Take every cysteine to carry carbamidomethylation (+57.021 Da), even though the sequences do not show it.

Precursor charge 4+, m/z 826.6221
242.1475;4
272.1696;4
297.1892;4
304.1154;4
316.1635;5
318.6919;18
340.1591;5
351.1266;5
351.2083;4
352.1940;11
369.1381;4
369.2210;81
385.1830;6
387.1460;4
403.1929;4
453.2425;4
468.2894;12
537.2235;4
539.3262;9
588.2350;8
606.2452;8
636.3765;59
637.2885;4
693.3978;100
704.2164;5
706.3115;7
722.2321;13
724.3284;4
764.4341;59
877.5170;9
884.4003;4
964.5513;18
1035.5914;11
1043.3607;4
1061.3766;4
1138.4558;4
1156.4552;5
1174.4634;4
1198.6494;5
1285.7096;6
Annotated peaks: y2+ +PR = 272.17, y3+ +P = 369.22, y4+ +V = 468.29, y5+ +A = 539.33, y6+ +P = 636.38, y6++ = 318.69, y7+ +G = 693.40, y8+ +A = 764.43, y9+ +L = 877.52, y10+ +S = 964.55, y11+ +A = 1035.59, y12+ +Y = 1198.65, y3-H2O+ = 351.21, y3-NH3+ = 352.19, b4-H3PO4+ = 387.15, b7-H3PO4+ = 722.23, b10-H3PO4+ = 1061.38, b11-H3PO4+ = 1174.46, int. LQ = 242.15, int. PAF = 316.16, int. PQN = 340.16, int. PAFS = 403.19, int. PQNL = 453.24, int. PAFSYA = 637.29
Sequence: ETSS(ph)PAS(ph)PQNLQSDTPAFSYASLAGPAVPPR
Reliability: toss-up
Alternative assignments: ETS(ph)SPAS(ph)PQNLQSDTPAFSYASLAGPAVPPR, long shot; ET(ph)SSPAS(ph)PQNLQSDTPAFSYASLAGPAVPPR, long shot; ETSS(ph)PASPQNLQSDT(ph)PAFSYASLAGPAVPPR, long shot
Observed mass: 3302.459 Da

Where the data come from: The study's record names Macaca mulatta and Rattus norvegicus. The proteins were cleaved with trypsin. Measurements were performed with Q Exactive as the instrument.